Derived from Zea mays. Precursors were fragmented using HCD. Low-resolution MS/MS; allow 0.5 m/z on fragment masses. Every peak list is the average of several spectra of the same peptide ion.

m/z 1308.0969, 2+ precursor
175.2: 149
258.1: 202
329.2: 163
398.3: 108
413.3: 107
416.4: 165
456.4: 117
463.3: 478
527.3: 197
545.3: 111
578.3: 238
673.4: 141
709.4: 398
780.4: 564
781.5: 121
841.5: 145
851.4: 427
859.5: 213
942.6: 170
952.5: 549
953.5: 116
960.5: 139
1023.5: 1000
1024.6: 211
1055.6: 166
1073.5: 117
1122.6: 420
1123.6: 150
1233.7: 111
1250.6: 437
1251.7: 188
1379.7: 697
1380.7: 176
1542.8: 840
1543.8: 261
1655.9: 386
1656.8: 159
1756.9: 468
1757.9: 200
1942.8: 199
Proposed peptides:
1. SGLASEQWTLYEQVATAAMDC[Carbamidomethyl]QR - confident, 99%
Modified residues: carbamidomethylation on C21 | Calculated monoisotopic mass: 2614.1792 Da | Share of listed intensity explained: 98%
Fragment annotation:
| m/z | ion |
|---|---|
| 175.2 | y1 |
| 258.1 | b3 |
| 329.2 | b4 |
| 398.3 | b5-H2O |
| 416.4 | b5 |
| 463.3 | y3 |
| 527.3 | b6-H2O |
| 545.3 | b6 |
| 578.3 | y4 |
| 673.4 | b7 |
| 709.4 | y5 |
| 780.4 | y6 |
| 781.5 | y6 isotope |
| 841.5 | b8-H2O |
| 851.4 | y7 |
| 859.5 | b8 |
| 942.6 | b9-H2O |
| 952.5 | y8 |
| 953.5 | y8 isotope |
| 960.5 | b9 |
| 1023.5 | y9 |
| 1024.6 | y9 isotope |
| 1055.6 | b10-H2O |
| 1073.5 | b10 |
| 1122.6 | y10 |
| 1123.6 | y10 isotope |
| 1233.7 | y11-NH3 |
| 1250.6 | y11 |
| 1251.7 | y11 isotope |
| 1379.7 | y12 |
| 1380.7 | y12 isotope |
| 1542.8 | y13 |
| 1543.8 | y13 isotope |
| 1655.9 | y14 |
| 1656.8 | y14 isotope |
| 1756.9 | y15 |
| 1757.9 | y15 isotope |
| 1942.8 | y16 |